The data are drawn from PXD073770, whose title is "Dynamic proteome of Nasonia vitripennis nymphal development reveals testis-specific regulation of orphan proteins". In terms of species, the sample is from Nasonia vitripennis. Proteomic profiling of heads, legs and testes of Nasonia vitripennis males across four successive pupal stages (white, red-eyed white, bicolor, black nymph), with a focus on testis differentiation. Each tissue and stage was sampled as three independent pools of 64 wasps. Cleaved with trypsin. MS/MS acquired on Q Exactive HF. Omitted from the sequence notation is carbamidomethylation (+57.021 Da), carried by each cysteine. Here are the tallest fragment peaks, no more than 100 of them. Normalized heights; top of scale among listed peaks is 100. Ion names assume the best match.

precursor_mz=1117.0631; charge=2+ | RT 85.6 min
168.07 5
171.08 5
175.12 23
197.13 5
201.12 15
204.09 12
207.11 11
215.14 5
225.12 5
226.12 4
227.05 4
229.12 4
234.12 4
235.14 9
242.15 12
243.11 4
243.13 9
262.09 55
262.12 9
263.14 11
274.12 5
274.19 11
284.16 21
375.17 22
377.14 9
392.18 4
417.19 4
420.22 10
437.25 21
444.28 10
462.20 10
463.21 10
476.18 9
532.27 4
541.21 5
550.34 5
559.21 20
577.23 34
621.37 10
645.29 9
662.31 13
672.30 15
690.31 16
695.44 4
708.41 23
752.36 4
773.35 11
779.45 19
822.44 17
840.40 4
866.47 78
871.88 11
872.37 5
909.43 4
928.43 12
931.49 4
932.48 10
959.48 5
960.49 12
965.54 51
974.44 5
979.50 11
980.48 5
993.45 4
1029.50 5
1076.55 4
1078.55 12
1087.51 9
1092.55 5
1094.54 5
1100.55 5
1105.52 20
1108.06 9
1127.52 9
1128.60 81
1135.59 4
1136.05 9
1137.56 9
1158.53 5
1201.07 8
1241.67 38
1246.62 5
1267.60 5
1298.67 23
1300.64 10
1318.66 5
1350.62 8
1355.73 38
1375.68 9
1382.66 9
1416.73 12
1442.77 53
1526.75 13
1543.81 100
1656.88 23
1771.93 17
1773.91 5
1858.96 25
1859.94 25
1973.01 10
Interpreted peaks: y1 +R (175.12), y2 +V (274.19), y3 +Y (437.25), y4 +L (550.34), y5 +A (621.37), y6 +S (708.41), y7 +A (779.45), y8 +S (866.47), y9 +V (965.54), y10 +Y (1128.60), y11 +L (1241.67), y12 +N (1355.73), y13 +S (1442.77), y14 +T (1543.81), y15 +I (1656.88), y16 +D (1771.93), y17 +S (1858.96), b2 +TC (262.09), b3 +L (375.17), b4 +S (462.20), b5 +D (577.23), b6 +I (690.31), b10 (1105.52), y3-NH3 (420.22), b5-H2O (559.21), b6-H2O (672.30), b7-H2O (773.35), b9-H2O (974.44), b10-H2O (1087.51), b12-NH3 (1350.62), a6 (662.31), precursor-H2O^2 (1108.06), int IT-H2O (197.13), int LS (201.12), int IT (215.14), int DI (229.12), int YV-CO (235.14), int YV (263.14), int CL (274.12), int CLSD (476.18)
Hits: {"TCLSDITSNLYVSASALYVR": "very strong, 99%"}
PTMs: only the fixed ones; Formula: C97H157N25O33S; Calculated mass: 2232.1096 Da; Precursor error: +0.9 ppm; Matched intensity: 66%; Cleavages seen: 18 of 19; Species: Nasonia vitripennis; Neutral mass: 2232.112 Da; Order not fixed by the main ion series: T1-C2